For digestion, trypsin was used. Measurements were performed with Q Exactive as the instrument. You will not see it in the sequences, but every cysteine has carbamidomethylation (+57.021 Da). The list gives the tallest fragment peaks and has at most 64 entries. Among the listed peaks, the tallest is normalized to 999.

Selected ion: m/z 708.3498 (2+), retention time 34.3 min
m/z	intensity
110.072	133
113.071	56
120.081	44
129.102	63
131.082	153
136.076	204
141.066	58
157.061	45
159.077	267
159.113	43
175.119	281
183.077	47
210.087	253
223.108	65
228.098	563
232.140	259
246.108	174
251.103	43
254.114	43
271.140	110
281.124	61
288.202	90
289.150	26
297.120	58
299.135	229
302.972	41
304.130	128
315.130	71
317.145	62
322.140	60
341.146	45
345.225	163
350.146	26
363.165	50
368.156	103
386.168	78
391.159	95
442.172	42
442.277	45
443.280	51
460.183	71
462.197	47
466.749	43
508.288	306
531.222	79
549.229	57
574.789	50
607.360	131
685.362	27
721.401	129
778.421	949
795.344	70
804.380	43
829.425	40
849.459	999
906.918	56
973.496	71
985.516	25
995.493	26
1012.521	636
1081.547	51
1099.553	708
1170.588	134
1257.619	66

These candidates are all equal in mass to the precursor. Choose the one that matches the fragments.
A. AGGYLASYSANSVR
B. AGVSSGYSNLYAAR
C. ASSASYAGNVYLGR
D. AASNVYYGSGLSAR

C, sequence ASSASYAGNVYLGR.

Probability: 99%
Assigned peaks: 131.082 a2, 136.076 imm(Y), 141.066 b2-H2O, 159.077 b2, 175.119 y1, 223.108 int(SY-CO), 228.098 b3-H2O, 232.140 y2, 246.108 b3, 251.103 int(SY), 271.140 int(GNV), 289.150 a4, 299.135 b4-H2O, 304.130 int(ASY-H2O), 317.145 b4, 322.140 int(ASY), 345.225 y3, 386.168 b5-H2O, 508.288 y4, 549.229 b6-H2O, 607.360 y5, 721.401 y6, 778.421 y7, 849.459 y8, 995.493 y9-NH3, 1012.521 y9, 1081.547 y10-H2O, 1099.553 y10, 1170.588 y11, 1257.619 y12